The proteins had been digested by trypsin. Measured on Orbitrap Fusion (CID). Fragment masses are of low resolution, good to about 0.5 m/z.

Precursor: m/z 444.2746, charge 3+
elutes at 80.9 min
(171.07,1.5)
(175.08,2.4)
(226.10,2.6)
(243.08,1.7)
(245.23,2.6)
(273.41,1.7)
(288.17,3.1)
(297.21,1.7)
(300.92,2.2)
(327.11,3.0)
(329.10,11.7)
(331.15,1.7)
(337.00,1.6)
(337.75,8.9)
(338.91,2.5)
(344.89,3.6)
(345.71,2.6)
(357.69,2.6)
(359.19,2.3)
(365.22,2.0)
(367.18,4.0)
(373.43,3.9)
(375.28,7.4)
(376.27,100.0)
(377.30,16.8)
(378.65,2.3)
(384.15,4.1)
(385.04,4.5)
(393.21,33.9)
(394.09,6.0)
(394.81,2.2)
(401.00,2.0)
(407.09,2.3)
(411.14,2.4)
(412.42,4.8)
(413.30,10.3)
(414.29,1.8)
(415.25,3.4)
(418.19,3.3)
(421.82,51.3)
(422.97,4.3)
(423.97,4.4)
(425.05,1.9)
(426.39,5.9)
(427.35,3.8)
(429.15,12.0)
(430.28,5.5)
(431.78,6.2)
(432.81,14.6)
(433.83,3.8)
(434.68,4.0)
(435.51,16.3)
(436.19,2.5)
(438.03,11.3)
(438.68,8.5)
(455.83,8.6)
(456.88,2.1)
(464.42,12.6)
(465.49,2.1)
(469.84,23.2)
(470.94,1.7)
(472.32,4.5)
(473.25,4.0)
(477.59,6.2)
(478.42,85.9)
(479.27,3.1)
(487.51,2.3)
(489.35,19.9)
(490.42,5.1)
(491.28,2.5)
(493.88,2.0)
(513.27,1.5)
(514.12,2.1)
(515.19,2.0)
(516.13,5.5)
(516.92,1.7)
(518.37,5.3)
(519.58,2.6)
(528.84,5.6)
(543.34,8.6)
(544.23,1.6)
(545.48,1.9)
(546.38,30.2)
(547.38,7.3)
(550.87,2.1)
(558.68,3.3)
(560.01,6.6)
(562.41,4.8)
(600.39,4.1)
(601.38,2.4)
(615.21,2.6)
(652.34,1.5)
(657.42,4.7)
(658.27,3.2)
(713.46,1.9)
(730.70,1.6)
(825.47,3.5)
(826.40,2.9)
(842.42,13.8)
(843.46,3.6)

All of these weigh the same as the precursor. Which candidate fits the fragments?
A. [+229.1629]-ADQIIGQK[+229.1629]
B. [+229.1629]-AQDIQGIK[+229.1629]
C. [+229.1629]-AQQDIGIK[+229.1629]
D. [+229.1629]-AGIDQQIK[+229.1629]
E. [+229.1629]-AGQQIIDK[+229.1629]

Option B: [+229.1629]-AQDIQGIK[+229.1629]. Matched fragment ions of the b and y series: 7 for A, 13 for B, 9 for C, 10 for D and 7 for E.

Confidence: almost certain, 99%
Fragment ions:
329.10 b4²⁺
337.75 y4²⁺
376.27 y1
377.30 y1 M+1
393.21 b5²⁺
421.82 b6²⁺
429.15 b2
478.42 b7²⁺
489.35 y2
490.42 y2 M+1
546.38 y3
547.38 y3 M+1
842.42 b6
843.46 b6 M+1